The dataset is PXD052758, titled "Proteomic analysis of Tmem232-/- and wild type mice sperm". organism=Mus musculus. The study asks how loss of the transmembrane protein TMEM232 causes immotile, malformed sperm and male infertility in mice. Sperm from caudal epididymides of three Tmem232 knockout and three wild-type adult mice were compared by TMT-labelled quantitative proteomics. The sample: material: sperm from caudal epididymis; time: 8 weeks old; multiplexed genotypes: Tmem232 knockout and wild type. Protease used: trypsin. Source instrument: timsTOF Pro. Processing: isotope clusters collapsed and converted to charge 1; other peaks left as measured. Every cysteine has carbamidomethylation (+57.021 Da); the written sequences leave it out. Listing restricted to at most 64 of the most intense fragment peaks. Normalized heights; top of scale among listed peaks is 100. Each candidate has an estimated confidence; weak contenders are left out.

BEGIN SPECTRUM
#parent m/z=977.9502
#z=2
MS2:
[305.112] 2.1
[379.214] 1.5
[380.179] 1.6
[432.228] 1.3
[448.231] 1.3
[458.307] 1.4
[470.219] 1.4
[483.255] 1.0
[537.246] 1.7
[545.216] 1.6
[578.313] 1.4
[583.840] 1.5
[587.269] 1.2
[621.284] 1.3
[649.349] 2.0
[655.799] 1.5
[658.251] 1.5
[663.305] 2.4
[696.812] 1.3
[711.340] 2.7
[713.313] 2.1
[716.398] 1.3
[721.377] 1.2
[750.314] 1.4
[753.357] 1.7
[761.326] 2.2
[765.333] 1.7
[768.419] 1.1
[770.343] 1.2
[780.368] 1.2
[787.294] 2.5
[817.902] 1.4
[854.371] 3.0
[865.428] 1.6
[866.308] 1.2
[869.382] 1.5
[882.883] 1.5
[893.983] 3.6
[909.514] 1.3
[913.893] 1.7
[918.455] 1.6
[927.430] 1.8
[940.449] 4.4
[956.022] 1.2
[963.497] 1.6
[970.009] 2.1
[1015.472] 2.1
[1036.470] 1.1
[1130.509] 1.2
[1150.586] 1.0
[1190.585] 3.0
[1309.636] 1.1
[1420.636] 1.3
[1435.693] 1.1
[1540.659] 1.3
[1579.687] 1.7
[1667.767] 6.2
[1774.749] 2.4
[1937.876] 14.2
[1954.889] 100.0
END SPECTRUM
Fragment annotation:
y4+ 470.219
y6+ 713.313
y8+ 940.449
y10+ 1190.585
y14+ 1667.767
y15++ 927.430
b6+ 765.333
b8+ 1015.472
b14++ 854.371
y10-NH3++ 587.269
b13-NH3++ 770.343
Assignment: TWYANEIHNLQDAETK with a sodium ion in place of a proton (+21.982 Da); the site is not settled
Estimated confidence: possible